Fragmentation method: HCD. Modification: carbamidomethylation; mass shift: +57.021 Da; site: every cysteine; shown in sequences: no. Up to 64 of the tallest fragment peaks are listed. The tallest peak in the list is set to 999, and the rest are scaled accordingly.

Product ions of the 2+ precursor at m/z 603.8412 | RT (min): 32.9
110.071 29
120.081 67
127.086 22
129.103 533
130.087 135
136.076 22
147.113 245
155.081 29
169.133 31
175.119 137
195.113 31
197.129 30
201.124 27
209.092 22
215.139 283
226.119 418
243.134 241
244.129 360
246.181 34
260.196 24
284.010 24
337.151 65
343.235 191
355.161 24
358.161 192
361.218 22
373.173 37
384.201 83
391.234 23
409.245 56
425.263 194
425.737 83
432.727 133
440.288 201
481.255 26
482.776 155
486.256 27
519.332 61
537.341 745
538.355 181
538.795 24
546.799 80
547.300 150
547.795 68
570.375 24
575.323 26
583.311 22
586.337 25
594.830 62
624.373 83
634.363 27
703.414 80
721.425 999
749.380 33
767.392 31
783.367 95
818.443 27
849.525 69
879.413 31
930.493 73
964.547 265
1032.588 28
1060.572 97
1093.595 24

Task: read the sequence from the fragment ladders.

A precursor at m/z 603.8412 with charge 2+ means a neutral mass of 1205.668 Da.

y series, C-terminal end first, starting from the mass of water plus a proton (19.018):
y1 147.113: +128.095 = K
y2 246.181: +99.068 = V
y3 343.235: +97.054 = P
y4 440.288: +97.053 = P
y5 537.341: +97.053 = P
y6 624.373: +87.032 = S
y7 721.425: +97.052 = P
y8 849.525: +128.100 = K
y9 964.547: +115.022 = D
y10 1093.595: +129.048 = E
Between the last y ion and the whole peptide (MH+): 113.08 = L/I

From the N-terminus, the b series, with one proton (1.007) as its origin:
b2 243.134: +242.127 = perhaps E + L/I, or K + N (order unknown)
b3 358.161: +115.027 = D
b4 486.256: +128.095 = K
b5 583.311: +97.055 = P
b7 767.392: +184.081 = perhaps P + S (order unknown)
b 1060.572: +293.180 = perhaps H + R (order unknown)
End of the b ladder to MH+ - H2O: 128.09 = K

Calculated mass 1205.666 Da; matched peptide LEDKPSPPPVK. The steps do not tell L from I, so the letters chosen there are not shown by the ladders.

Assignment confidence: 99%
Peak annotations: 129.103 y1-H2O; 130.087 y1-NH3; 147.113 y1; 169.133 int. PV-CO; 195.113 int. PP; 197.129 int. PV; 215.139 a2; 243.134 b2; 244.129 int. DK; 246.181 y2; 343.235 y3; 355.161 int. EDK-H2O; 358.161 b3; 361.218 y7^2; 373.173 int. EDK; 384.201 b7^2; 391.234 int. PPPV; 425.263 y8^2; 432.727 b8^2; 440.288 y4; 481.255 b9^2; 482.776 y9^2; 486.256 b4; 537.341 y5; 547.300 y10^2; 575.323 int. PSPPPV; 583.311 b5; 594.830 prec-H2O^2; 624.373 y6; 703.414 y7-H2O; 721.425 y7; 749.380 b7-H2O; 767.392 b7; 849.525 y8; 964.547 y9; 1060.572 b10; 1093.595 y10